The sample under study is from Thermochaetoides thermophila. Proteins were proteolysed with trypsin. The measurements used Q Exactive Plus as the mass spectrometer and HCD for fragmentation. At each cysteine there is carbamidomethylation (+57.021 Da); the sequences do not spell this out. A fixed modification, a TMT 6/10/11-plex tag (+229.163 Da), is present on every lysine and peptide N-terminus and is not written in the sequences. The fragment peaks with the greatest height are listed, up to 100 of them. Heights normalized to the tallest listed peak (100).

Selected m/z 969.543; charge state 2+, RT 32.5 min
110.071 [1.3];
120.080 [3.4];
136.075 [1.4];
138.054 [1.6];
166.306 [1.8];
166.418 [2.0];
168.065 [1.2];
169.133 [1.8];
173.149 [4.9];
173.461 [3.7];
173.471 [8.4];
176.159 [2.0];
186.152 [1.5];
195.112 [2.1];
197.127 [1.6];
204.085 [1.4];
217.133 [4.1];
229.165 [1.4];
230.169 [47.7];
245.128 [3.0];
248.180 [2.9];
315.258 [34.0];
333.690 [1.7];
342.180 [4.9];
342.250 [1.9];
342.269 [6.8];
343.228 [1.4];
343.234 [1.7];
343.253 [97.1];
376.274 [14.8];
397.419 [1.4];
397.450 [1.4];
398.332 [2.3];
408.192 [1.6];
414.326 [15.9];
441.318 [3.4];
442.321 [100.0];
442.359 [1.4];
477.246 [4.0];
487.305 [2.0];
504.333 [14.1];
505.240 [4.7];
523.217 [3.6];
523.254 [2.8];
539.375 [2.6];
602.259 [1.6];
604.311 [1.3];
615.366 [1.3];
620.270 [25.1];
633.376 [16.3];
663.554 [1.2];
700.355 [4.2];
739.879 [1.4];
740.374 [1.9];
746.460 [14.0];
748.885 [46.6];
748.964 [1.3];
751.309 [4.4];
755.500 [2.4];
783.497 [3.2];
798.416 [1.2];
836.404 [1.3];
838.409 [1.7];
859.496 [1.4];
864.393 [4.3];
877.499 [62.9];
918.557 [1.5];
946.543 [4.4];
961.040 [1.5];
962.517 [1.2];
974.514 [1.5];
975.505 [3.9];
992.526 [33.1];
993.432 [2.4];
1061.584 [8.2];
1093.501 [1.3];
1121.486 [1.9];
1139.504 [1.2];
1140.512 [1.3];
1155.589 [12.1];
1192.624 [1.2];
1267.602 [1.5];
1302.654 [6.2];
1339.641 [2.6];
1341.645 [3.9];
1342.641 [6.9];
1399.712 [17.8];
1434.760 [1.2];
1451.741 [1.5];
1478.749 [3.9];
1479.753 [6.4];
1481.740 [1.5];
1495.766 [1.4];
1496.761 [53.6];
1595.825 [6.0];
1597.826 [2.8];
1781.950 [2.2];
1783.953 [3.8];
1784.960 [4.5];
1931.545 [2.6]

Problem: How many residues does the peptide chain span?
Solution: The peptide has 12 residues.

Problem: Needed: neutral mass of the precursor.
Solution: Applying (m/z − 1.00728) × 2 yields 1937.071 Da.

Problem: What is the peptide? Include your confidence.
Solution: IVPPFYN[+0.9840]MIEQK
Reliability: almost certain, 99%
Other contenders: n/a

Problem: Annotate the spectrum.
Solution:
376.274,y1
504.333,y2
633.376,y3
746.460,y4
877.499,y5
992.526,y6
1155.589,y7
1302.654,y8
1399.712,y9
700.355,y9++
1496.761,y10
748.885,y10++
1595.825,y11
798.416,y11++
343.253,b1
442.321,b2
539.375,b3
783.497,b5
1061.584,b7
1192.624,b8
1434.760,b10
487.305,y2-NH3
615.366,y3-H2O
859.496,y5-H2O
974.514,y6-H2O
975.505,y6-NH3
1478.749,y10-H2O
739.879,y10-H2O++
740.374,y10-NH3++
315.258,a1
414.326,a2
755.500,a5
169.133,internal VP-CO
195.112,internal PP
197.127,internal VP
217.133,internal PF-CO
245.128,internal PF
342.180,internal PPF
408.192,internal PFY
505.240,internal PPFY
523.217,internal PFYN[+0.9840]
620.270,internal PPFYN[+0.9840]
751.309,internal PPFYN[+0.9840]M
120.080,imm F
136.075,imm Y
230.169,intact tag
1479.753,y10-H2O isotope

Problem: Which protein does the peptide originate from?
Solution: Aspartic-type endopeptidase-like protein (CTHT_0016370, G0S288, Chaetomium thermophilum), residues 205 to 216.

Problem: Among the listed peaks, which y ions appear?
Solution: y1, y2, y3, y4, y5, y6, y7, y8, y9, y10 and y11.

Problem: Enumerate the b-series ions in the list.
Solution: b1, b2, b3, b5, b7, b8 and b10.

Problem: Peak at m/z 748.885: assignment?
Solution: m/z 748.885 is y10++: the last 10 residues (PPFYNMIEQK), charge 2+.